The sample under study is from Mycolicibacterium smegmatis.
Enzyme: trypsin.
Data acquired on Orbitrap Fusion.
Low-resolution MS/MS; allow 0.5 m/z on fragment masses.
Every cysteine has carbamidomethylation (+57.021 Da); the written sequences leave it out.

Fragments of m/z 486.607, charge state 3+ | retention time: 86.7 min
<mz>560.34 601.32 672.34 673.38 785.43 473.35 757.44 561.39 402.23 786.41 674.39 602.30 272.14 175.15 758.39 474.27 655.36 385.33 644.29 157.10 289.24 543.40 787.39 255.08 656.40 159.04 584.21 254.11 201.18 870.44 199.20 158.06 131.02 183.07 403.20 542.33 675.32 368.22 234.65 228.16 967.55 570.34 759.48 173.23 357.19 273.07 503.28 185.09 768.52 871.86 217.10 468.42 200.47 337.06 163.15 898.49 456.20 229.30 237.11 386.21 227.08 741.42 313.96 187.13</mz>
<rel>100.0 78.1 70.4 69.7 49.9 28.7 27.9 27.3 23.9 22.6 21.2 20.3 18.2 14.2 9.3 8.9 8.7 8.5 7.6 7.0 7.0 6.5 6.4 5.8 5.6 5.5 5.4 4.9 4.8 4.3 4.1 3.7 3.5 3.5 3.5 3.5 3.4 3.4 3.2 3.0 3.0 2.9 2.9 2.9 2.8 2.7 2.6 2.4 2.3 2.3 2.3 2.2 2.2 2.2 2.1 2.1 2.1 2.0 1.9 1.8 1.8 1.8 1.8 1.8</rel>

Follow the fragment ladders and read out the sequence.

The precursor at m/z 486.607, charge 3+, has a neutral mass of 1456.799 Da.

We read the y series from the C-terminus, starting from water plus a proton (19.018):
y1 175.15: +156.13 = R
y2 289.24: +114.09 = N
y3 402.23: +112.99 = L/I
y4 473.35: +71.12 = A
y5 560.34: +86.99 = S
Last y ion to whole peptide (MH+): 897.47 = an unassigned stretch

Stepping through the b ions from the N-terminus, beginning from a proton (1.007):
b2 272.14: +271.13 = maybe D + R; order not shown
b? 601.32: +329.18 = an unassigned stretch
b? 672.34: +71.02 = A
b? 785.43: +113.09 = L/I
b? 898.49: +113.06 = L/I

Result: {271.13}{329.18}ALLSALNR, incomplete where a mass is shown. Any L could be I.

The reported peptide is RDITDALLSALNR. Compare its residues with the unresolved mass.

271.13: RD, 271.128 by calculation
329.18: ITD, 329.159 by calculation
Its calculated mass is 1456.800 Da, and the precursor gives 1456.799.

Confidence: 0.99
Peaks accounted for: 157.10 y1-H2O, 175.15 y1, 254.11 b2-H2O, 255.08 b2-NH3, 272.14 b2, 289.24 y2, 357.19 a3, 368.22 b3-NH3, 402.23 y3, 403.20 y3 13C, 473.35 y4, 474.27 y4 13C, 542.33 y5-H2O, 560.34 y5, 561.39 y5 13C, 601.32 b5, 602.30 b5 13C, 655.36 y6-H2O or b6-NH3, 672.34 b6, 757.44 a7, 785.43 b7, 898.49 b8, 967.55 b9-H2O